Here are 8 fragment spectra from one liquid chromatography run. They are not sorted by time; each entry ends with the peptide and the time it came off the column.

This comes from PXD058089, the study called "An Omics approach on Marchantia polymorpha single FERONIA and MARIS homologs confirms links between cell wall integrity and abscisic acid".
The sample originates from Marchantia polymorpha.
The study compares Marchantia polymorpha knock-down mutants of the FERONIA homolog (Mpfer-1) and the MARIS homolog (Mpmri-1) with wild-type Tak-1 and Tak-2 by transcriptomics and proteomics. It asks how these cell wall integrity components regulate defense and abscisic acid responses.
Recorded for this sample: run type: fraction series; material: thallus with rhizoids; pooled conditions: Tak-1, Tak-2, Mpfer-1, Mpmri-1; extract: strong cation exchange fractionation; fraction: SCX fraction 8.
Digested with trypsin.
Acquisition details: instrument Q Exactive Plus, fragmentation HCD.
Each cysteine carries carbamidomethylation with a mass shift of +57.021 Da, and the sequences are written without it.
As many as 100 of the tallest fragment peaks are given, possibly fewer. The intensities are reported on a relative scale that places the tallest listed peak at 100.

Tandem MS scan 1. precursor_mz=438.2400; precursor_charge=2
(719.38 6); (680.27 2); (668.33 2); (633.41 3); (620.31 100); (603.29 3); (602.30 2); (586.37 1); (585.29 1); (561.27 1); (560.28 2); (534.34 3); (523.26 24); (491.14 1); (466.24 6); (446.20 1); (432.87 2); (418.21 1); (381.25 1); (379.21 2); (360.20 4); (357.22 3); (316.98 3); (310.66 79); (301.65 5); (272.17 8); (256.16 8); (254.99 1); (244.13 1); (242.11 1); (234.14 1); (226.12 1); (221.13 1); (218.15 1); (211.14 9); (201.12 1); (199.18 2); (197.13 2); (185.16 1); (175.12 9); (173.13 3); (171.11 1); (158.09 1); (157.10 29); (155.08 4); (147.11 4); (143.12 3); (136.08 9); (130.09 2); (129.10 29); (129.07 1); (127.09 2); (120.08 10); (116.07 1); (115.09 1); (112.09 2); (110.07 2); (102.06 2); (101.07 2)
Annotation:
y1 +R 175.12
y3 +GF 379.21
y4 +S 466.24
y5 +G 523.26
y6 +P 620.31
y6 2+ 310.66
y7 +V 719.38
y7 2+ 360.20
b2 +GV 157.10
b3 +V 256.16
y1-NH3 158.09
y6-H2O 602.30
y6-NH3 603.29
y6-H2O 2+ 301.65
a2 129.10
int PG-CO 127.09
int PG 155.08
int VP 197.13
int PGS 242.11
int PGSGF 446.20
R-NH3 immonium 112.09
F immonium 120.08
Candidate sequences:
1. GVVPGSGFR 99%
Recorded at 44.6 min

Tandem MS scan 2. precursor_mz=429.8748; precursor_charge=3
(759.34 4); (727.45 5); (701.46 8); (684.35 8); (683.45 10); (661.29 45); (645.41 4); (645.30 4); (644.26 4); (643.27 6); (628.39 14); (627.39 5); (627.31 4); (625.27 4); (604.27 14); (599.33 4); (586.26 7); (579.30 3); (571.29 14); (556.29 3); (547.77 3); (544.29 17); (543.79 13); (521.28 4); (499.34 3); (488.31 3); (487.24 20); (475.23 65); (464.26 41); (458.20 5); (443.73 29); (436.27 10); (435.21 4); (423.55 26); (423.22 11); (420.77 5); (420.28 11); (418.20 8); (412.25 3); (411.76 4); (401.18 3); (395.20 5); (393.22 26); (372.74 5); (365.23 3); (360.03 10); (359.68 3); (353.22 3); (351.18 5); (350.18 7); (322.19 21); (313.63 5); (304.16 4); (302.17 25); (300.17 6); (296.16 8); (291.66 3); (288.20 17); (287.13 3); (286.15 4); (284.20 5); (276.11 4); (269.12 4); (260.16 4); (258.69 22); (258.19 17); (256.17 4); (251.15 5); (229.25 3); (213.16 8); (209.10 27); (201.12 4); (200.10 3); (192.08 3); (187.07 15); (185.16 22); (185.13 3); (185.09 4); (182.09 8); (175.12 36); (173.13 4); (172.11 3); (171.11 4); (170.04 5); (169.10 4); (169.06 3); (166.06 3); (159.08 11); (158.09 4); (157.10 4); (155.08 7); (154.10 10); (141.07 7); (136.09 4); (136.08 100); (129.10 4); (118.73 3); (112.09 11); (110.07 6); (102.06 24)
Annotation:
y1 +R 175.12
y2 +E 304.16
y3 +N 418.20
y4 +G 475.23
y5 +E 604.27
y6 +G 661.29
b2 +AH 209.10
b3 +I 322.19
b4 +A 393.22
b5 +A 464.26
b7 +YG 684.35
y1-NH3 158.09
y2-H2O 286.15
y2-NH3 287.13
y3-NH3 401.18
y4-NH3 458.20
y5-H2O 586.26
y6-H2O 643.27
y6-NH3 644.26
a4 365.23
a5 436.27
int GE-CO 159.08
int GE-H2O 169.06
int IA 185.13
int GE 187.07
int HI 251.15
int IAA 256.17
E immonium 102.06
H immonium 110.07
R-NH3 immonium 112.09
Y immonium 136.08
Candidate sequences:
1. AHIAAYGEGNER 99%
Recorded at 22.1 min

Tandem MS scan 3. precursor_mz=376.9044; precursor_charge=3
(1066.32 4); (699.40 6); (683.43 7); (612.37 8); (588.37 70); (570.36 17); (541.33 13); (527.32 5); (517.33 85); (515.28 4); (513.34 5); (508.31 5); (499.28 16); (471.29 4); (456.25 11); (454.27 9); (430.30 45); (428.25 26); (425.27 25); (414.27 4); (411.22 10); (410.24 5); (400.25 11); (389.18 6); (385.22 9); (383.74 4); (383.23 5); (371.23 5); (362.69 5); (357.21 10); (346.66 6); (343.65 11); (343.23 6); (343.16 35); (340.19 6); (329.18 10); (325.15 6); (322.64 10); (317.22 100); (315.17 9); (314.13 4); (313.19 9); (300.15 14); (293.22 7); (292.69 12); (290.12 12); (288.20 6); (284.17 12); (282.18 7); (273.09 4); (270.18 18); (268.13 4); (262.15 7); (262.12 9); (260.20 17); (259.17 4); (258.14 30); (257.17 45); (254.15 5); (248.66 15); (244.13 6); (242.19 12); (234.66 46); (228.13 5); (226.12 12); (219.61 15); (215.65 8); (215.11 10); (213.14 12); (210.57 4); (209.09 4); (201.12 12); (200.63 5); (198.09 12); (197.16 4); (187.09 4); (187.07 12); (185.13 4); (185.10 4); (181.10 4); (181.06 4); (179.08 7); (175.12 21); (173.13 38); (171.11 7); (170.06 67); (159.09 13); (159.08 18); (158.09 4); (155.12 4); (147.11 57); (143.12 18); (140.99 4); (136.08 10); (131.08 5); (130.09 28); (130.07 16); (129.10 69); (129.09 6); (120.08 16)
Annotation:
y1 +K 147.11
y2 +L 260.20
y3 +G 317.22
y4 +L 430.30
y4 2+ 215.65
y5 +S 517.33
y5 2+ 259.17
y6 +A 588.37
y10 2+ 508.31
b2 +LK 242.19
b3 +D 357.21
b4 +A 428.25
b5 +L 541.33
b6 +A 612.37
b7 +S 699.40
y1-H2O 129.10
y1-NH3 130.09
y6-H2O 570.36
b3-NH3 340.19
b4-H2O 410.24
b4-NH3 411.22
a4 400.25
a5 513.34
int SLG 258.14
int DAL 300.15
int KDA 315.17
int ASLG 329.18
Candidate sequences:
1. LKDALASLGLK 99%
Recorded at 69.8 min

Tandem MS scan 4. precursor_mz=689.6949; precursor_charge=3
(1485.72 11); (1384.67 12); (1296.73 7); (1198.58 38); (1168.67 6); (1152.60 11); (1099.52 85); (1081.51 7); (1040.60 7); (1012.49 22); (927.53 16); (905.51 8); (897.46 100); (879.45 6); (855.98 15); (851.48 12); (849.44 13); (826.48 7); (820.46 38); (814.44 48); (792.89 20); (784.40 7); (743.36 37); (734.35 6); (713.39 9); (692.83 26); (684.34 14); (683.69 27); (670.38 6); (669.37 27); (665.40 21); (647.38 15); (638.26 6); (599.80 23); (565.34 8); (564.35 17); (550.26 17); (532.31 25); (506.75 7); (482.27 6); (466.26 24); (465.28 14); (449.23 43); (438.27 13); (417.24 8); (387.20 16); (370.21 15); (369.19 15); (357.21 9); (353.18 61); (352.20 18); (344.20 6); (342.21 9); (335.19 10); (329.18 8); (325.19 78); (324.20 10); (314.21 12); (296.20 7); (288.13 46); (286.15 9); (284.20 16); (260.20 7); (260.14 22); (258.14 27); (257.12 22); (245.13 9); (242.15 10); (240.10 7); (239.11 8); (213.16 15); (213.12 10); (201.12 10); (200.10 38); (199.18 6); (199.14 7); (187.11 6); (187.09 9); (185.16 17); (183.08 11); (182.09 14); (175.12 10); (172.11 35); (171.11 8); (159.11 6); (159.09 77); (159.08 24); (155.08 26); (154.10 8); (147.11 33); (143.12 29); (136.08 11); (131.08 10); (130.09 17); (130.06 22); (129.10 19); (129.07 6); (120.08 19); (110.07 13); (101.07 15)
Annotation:
y1 +K 147.11
y2 +I 260.20
y5 +GNT 532.31
y6 +H 669.37
y6 2+ 335.19
y8 +PM 897.46
y8 2+ 449.23
y9 +D 1012.49
y9 2+ 506.75
y10 +S 1099.52
y10 2+ 550.26
y11 +V 1198.58
y11 2+ 599.80
y12 +W 1384.67
y12 2+ 692.83
y13 +T 1485.72
y13 2+ 743.36
y14 2+ +V 792.89
y15 2+ +I 849.44
b2 +QA 200.10
b3 +G 257.12
b4 +I 370.21
y1-H2O 129.10
y1-NH3 130.09
y5-NH3 2+ 258.14
y8-H2O 879.45
y10-H2O 1081.51
y13-H2O 2+ 734.35
b2-H2O 182.09
b2-NH3 183.08
b3-H2O 239.11
b3-NH3 240.10
b4-H2O 352.20
b4-NH3 353.18
b5-H2O 465.28
b5-NH3 466.26
b6-H2O 564.35
b7-H2O 665.40
b8-H2O 851.48
b11-H2O 1152.60
a1 101.07
a2 172.11
a4 342.21
parent-H2O 3+ 683.69
int AG 129.07
int GI-CO 143.12
int VS-CO 159.11
int GI 171.11
int IV-CO 185.16
int VS 187.11
int VT 201.12
int IV 213.16
int AGI 242.15
int TW-CO 260.14
int GII 284.20
int WV 286.15
int TW 288.13
int IVT-H2O 296.20
int IVT 314.21
int NTI 329.18
int VTW-H2O 369.19
int VTW 387.20
H immonium 110.07
W immonium 159.09
Candidate sequences:
1. QAGIIVTWVSDPMHGNTIK 99%
Recorded at 82.8 min

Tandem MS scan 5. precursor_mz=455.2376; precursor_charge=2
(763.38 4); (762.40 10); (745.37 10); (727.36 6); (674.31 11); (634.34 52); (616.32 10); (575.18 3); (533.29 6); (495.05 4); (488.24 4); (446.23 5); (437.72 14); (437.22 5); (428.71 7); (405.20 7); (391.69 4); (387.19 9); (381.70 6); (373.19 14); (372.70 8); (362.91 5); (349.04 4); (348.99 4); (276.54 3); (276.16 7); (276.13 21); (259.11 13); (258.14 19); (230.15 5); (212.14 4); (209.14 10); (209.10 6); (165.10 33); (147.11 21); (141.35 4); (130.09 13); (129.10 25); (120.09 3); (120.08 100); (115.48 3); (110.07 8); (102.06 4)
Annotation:
y1 +K 147.11
y2 +E 276.16
y3 +E 405.20
y4 +K 533.29
y5 +T 634.34
y6 +Q 762.40
y6 2+ 381.70
b2 +FQ 276.13
y1-H2O 129.10
y1-NH3 130.09
y2-H2O 258.14
y3-H2O 387.19
y5-H2O 616.32
y6-NH3 745.37
y6-H2O 2+ 372.70
y6-NH3 2+ 373.19
b2-NH3 259.11
parent-H2O 2+ 446.23
int TK-H2O 212.14
int TK 230.15
int TKEE 488.24
E immonium 102.06
F immonium 120.08
Candidate sequences:
1. FQTKEEK 99%
Recorded at 4.8 min

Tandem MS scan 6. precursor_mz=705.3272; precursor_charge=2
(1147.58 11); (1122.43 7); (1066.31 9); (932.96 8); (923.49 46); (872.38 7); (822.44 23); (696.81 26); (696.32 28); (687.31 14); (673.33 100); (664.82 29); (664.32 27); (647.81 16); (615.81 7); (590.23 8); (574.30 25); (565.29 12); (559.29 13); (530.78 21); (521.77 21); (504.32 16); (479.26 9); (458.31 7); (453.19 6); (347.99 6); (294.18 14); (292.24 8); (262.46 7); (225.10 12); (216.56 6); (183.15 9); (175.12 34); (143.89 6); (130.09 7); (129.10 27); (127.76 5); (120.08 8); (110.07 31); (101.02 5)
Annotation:
y1 +R 175.12
y4 +GLL 458.31
y7 +NSY 822.44
y8 +T 923.49
y9 2+ +H 530.78
y10 +S 1147.58
y10 2+ 574.30
y11 2+ +M[Oxidation] 647.81
b10 1122.43
y9-H2O 2+ 521.77
y10-H2O 2+ 565.29
y11-CH4SO 2+ 615.81
parent-CH4SO 2+ 673.33
parent-H2O 2+ 696.32
parent-NH3 2+ 696.81
int SH 225.10
H immonium 110.07
Candidate sequences:
1. DM[Oxidation]SHTNSYGLLR 99%
Recorded at 45.6 min

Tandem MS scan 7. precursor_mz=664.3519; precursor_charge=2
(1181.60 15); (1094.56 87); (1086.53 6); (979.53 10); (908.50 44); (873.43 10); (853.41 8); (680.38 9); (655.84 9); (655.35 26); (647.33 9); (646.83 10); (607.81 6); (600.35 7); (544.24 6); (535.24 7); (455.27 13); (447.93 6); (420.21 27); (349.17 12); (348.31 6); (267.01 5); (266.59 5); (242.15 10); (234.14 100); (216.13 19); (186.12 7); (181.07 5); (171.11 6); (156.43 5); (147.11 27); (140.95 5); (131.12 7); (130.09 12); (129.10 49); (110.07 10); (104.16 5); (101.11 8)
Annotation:
y1 +K 147.11
y2 +S 234.14
y3 +D 349.17
y4 +A 420.21
y5 +D 535.24
y8 +PQL 873.43
y11 2+ +QGR 607.81
b2 +LQ 242.15
b4 +GR 455.27
b6 +PQ 680.38
b8 +LD 908.50
b9 +A 979.53
b10 +D 1094.56
b11 +S 1181.60
y1-H2O 129.10
y1-NH3 130.09
y2-H2O 216.13
parent-H2O 2+ 655.35
parent-NH3 2+ 655.84
K immonium 101.11
Candidate sequences:
1. LQGRPQLDADSK 99%
Recorded at 27.0 min

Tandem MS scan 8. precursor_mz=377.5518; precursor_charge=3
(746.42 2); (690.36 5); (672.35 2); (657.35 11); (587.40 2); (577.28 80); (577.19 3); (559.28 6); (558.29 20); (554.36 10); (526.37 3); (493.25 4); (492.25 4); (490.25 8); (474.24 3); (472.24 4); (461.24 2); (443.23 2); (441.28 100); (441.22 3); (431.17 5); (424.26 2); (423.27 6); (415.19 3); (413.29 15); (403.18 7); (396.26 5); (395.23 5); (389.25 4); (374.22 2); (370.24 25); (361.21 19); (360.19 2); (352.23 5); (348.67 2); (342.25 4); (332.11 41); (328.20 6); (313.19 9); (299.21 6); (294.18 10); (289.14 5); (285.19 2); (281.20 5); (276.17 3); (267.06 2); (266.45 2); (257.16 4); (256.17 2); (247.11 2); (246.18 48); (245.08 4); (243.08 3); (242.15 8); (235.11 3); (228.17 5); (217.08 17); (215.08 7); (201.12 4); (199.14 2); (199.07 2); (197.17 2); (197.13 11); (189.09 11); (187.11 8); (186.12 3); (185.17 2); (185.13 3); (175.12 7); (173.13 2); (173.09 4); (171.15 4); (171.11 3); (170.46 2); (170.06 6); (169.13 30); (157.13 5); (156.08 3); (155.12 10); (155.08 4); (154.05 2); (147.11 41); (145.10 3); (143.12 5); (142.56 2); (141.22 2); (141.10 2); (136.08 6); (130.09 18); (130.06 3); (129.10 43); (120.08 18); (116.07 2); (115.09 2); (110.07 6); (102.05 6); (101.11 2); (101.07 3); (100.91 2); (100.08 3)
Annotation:
y1 +K 147.11
y2 +V 246.18
y3 +D 361.21
y4 +E 490.25
y5 +S 577.28
y5 2+ 289.14
y6 +I 690.36
b2 +KG 186.12
b3 +L 299.21
b4 +A 370.24
b5 +A 441.28
b6 +I 554.36
y1-H2O 129.10
y1-NH3 130.09
y2-H2O 228.17
y4-H2O 472.24
y6-H2O 672.35
b3-H2O 281.20
b3-H2O 2+ 141.10
b4-H2O 352.23
b5-H2O 423.27
b5-NH3 424.26
a1 101.11
a4 342.25
a5 413.29
a6 526.37
int GL-CO 143.12
int LA-CO 157.13
int GL 171.11
int IS-CO 173.13
int LA 185.13
int SE-CO 189.09
int SE-H2O 199.07
int IS 201.12
int SE 217.08
int GLA 242.15
int ED 245.08
int LAA 256.17
int GLAA 313.19
int SED 332.11
int SEDV 431.17
E immonium 102.05
Candidate sequences:
1. KGLAAISEDVK 99%
Recorded at 40.2 min